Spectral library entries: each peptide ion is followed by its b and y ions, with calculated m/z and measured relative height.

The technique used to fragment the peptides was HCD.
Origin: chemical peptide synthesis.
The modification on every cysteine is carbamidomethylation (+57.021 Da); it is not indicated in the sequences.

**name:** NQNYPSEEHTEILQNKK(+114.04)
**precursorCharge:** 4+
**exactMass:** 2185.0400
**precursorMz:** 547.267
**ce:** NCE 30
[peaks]
243.11/96 (b2)
261.16/21 (y1)
316.18/2 (y4^2)
357.15/35 (b3)
372.72/4 (y5^2)
389.25/17 (y2)
503.29/38 (y3)
520.22/33 (b4)
556.28/53 (y13^3)
610.64/10 (y14^3)
612.84/9 (y9^2)
631.35/35 (y4)
665.27/24 (b11^2)
704.30/8 (b6)
721.81/13 (b12^2)
741.88/7 (y11^2)
744.44/24 (y5)
785.40/35 (y12^2)
833.92/100 (y13^2)
857.52/8 (y6)
915.46/19 (y14^2)
1036.51/7 (y16^2)

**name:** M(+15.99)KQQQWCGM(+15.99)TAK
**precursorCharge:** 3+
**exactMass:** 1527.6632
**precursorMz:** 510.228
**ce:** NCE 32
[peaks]
147.11/12 (y1)
218.15/8 (y2)
266.63/15 (b4^2)
276.14/12 (b2)
319.20/13 (y3)
330.66/7 (b5^2)
342.15/12 (y6^2)
404.20/14 (b3)
423.70/4 (b6^2)
435.19/5 (y7^2)
466.23/5 (y4)
499.22/3 (y8^2)
503.72/2 (b7^2)
523.25/84 (y5)
532.25/19 (b4)
563.24/1 (y9^2)
660.31/19 (b5)
683.29/100 (y6)
691.32/6 (y11^2)
846.39/2 (b6)
869.36/32 (y7)
997.42/2 (y8)

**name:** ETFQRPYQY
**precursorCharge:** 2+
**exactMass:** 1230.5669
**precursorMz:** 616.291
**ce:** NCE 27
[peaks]
182.08/95 (y1)
231.10/27 (b2)
310.14/32 (y2)
501.25/14 (y7^2)
525.75/45 (b8^2)
570.26/34 (y4)
662.33/45 (b5)
726.36/75 (y5)
854.42/73 (y6)
922.44/50 (b7)
1001.48/100 (y7)
1050.50/36 (b8)

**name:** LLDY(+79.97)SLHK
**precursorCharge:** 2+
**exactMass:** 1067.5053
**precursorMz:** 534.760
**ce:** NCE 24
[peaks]
147.11/6 (y1)
227.18/28 (b2)
284.17/4 (y2)
342.20/5 (b3)
397.26/2 (y3)
421.68/7 (y6^2)
478.22/33 (y7^2)
484.29/4 (y4)
585.23/1 (b4)
727.32/11 (y5)
842.34/100 (y6)
922.41/6 (b7)
955.43/19 (y7)

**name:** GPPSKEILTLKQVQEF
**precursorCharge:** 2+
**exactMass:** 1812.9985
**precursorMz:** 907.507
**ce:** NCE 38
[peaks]
155.08/100 (b2)
166.09/37 (y1)
252.13/23 (b3)
295.13/2 (y2)
339.17/35 (b4)
423.19/5 (y3)
467.26/18 (b5)
596.30/26 (b6)
646.88/4 (b12^2)
709.39/21 (b7)
778.41/10 (y6)
822.47/18 (b8)
891.49/2 (y7)
923.52/15 (b9)
1036.60/21 (b10)
1164.70/3 (b11)
1292.76/3 (b12)

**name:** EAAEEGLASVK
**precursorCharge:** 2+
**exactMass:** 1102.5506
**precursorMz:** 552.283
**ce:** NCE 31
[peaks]
147.11/29 (y1)
201.09/88 (b2)
246.18/8 (y2)
272.12/10 (b3)
333.21/30 (y3)
401.17/4 (b4)
404.25/37 (y4)
416.72/2 (y8^2)
452.24/4 (y9^2)
517.33/9 (y5)
574.36/100 (y6)
703.40/97 (y7)
832.44/47 (y8)
903.48/56 (y9)
974.52/6 (y10)

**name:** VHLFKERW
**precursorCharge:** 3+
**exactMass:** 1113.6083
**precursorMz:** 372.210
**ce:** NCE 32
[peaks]
205.10/11 (y1)
237.13/53 (b2)
309.67/7 (y4^2)
350.22/32 (b3)
361.20/37 (y2)
383.21/13 (y5^2)
439.75/9 (y6^2)
490.24/81 (y3)
508.28/20 (y7^2)
618.34/61 (y4)
765.40/100 (y5)
878.49/39 (y6)